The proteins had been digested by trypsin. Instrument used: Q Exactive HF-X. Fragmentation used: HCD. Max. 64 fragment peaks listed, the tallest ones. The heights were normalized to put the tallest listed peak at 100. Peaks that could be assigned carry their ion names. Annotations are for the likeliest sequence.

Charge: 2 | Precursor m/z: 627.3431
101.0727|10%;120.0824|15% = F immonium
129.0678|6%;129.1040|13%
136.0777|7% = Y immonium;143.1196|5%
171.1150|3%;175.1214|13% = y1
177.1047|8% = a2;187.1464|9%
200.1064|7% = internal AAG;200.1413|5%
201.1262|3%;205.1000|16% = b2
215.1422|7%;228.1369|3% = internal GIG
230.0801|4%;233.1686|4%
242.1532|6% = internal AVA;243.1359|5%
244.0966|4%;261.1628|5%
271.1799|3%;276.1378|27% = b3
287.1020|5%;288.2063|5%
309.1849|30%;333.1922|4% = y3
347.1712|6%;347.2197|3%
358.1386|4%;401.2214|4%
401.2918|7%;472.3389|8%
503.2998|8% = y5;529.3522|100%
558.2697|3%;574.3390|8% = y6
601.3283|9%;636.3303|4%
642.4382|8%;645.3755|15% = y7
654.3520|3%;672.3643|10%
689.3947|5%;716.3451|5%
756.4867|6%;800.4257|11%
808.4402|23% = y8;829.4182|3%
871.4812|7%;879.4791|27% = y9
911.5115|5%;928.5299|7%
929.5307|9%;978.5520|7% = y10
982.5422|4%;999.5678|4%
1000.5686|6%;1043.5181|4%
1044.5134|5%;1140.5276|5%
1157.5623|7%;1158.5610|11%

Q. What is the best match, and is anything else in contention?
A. GFAVAYAAGIGTR
Conf.: almost certain
Also possible: none found

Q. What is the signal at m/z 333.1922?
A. Ion: y3. m/z: 333.1922. Corresponds to the last 3 residues (GTR), charge 1+.

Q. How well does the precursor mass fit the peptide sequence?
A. The theoretical m/z is 627.3355, which gives an error of +12.1 ppm.

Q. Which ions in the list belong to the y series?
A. y1, y3, y5, y6, y7, y8, y9 and y10.

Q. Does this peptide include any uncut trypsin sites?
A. No missed cleavages.